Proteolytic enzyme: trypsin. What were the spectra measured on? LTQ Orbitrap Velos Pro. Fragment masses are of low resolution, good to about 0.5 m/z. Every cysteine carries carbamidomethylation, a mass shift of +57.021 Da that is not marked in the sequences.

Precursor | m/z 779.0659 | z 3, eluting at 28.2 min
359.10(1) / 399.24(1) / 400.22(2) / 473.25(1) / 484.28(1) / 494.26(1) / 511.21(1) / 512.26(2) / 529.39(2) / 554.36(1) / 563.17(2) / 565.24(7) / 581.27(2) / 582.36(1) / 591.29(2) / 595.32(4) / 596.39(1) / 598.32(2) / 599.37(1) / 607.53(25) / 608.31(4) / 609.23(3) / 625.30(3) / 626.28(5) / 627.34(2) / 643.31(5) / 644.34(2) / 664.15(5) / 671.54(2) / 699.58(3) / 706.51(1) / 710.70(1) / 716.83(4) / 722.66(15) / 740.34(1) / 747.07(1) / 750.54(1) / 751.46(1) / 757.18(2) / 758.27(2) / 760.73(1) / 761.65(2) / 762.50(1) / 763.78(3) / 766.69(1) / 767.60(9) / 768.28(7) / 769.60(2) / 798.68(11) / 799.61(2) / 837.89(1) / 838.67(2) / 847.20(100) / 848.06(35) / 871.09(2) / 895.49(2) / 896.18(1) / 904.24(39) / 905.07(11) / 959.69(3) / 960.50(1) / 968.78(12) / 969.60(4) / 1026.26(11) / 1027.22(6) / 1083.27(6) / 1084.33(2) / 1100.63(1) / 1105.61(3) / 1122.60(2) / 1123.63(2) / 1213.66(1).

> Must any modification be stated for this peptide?
No reportable modification.

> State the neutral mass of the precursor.
2334.176 Da = 3 × (m/z − 1.00728).

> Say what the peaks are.
y15^2 or y7 = 847.20, y16^2 = 904.24, y10^2 = 607.53, y19^3 = 722.66, y17^2 = 968.78, y18^2 = 1026.26, y14^2 = 798.68, y19^2 = 1083.27, b6 = 643.31, y11^2 = 664.15, b6-NH3 = 626.28, y5 = 595.32, y12^2 = 699.58, b6-H2O = 625.30, b11 = 1122.60, b5-NH3 = 512.26, b6-NH3 M+1 = 627.34, b6 M+1 = 644.34, b11 M+1 = 1123.63, y5 M+1 = 596.39

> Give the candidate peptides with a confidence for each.
GLNDENPPTAIPLRHDGLSYR
Confidence: very high

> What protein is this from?
Conserved membrane protein of uncharacterized function (ERS007681_03043, A0A654TBS8), residues 143 to 163; it is shared, with other genes numbering 3.

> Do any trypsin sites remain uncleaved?
1 missed, following R14.